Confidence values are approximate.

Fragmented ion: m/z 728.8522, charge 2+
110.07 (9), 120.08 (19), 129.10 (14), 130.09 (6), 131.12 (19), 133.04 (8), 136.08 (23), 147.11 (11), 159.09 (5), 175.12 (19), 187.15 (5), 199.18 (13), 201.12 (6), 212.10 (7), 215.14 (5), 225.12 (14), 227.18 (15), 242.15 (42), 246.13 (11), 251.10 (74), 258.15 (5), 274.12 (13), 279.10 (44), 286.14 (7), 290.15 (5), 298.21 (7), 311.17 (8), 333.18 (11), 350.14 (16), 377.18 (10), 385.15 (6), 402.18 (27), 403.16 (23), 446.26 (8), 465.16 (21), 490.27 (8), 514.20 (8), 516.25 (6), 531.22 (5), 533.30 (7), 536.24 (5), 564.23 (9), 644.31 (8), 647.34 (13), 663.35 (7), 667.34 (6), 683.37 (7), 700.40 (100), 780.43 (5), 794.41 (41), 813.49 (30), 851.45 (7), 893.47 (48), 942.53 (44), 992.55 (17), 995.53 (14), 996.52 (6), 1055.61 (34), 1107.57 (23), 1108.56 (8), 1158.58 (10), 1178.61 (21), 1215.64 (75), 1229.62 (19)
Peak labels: y1 at 147.11; y3 at 333.18; y4 at 446.26; y5 at 533.30; y6 at 647.34; y7 at 794.41; y8 at 893.47; y9 at 992.55; y10 at 1107.57; y11 at 1178.61; b2 at 279.10; b3 at 350.14; b4 at 465.16; b5 at 564.23; y1-H2O at 129.10; y1-NH3 at 130.09; y2-H2O at 258.15; a2 at 251.10; a5 at 536.24; internal ADV at 286.14; imm. F at 120.08; imm. Y at 136.08
Rank 1: DYADVVFNSLGEK, 99%
Mods: none; Formula: C65H97N15O23; Error: +1.1 ppm; Intensity explained: 39%; Bond coverage: 10 of 12; Protein: Lactase/phlorizin hydrolase isoform X1 (lct, A0A8M9QKD0); Location: 1482-1494; Residues the ladder does not order: D1-Y2, G11-E12
Probably mixed in: LQC(cam)LEIPILSDR (2+, m/z 728.90): y1 at 175.12; b2 at 242.15; y2 at 290.15; y3 at 377.18; b3 at 402.18; y4 at 490.27; b5 at 644.31; y6 at 700.40; y7 at 813.49; y8 at 942.53; y9 at 1055.61; y10 at 1215.64

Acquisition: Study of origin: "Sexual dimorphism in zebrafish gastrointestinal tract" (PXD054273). This one is from Danio rerio. GI tract homogenized in 1% SDS with sonication; proteins run ~2 cm into 12% SDS-PAGE, in-gel reduction, alkylation and trypsin digestion; peptides extracted with formic acid/acetonitrile; label-free LC-MS/MS on Q Exactive HF. Peptides were produced with trypsin as the protease. For these measurements the instrument was Q Exactive HF and fragmentation was done by HCD.